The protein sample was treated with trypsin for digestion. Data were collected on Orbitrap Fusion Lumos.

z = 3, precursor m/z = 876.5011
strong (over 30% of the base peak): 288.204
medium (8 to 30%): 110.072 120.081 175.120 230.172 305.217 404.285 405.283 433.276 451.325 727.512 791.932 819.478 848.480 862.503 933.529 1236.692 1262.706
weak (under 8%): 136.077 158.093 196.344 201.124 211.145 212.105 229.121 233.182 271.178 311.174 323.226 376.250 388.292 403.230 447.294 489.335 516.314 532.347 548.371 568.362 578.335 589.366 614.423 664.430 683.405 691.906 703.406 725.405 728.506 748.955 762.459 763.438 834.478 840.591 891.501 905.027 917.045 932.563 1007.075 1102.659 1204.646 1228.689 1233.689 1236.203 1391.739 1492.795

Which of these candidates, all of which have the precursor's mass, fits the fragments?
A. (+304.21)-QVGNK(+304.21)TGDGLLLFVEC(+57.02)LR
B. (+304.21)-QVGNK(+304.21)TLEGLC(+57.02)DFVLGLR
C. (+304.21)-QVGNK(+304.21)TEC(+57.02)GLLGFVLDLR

C, sequence (+304.21)-QVGNK(+304.21)TEC(+57.02)GLLGFVLDLR. How many b and y ions match? 9 for A, 11 for B and 22 for C.

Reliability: 0.99
Fragment annotation: 120.081 is imm F, 158.093 is y1-NH3, 175.120 is y1, 201.124 is int. LD-CO, 229.121 is int. LD, 271.178 is y2-NH3, 288.204 is y2, 305.217 is tag ion, 403.230 is y3, 405.283 is a1, 433.276 is b1, 516.314 is y4, 532.347 is b2, 568.362 is b5^2+, 589.366 is b3, 683.405 is b7^2+, 703.406 is b4, 762.459 is y6, 763.438 is b8^2+, 791.932 is b9^2+, 819.478 is y7, 848.480 is b10^2+, 905.027 is b11^2+, 932.563 is y8, 933.529 is b12^2+, 1007.075 is b13^2+, 1102.659 is y10, 1262.706 is y11, 1391.739 is y12, 1492.795 is y13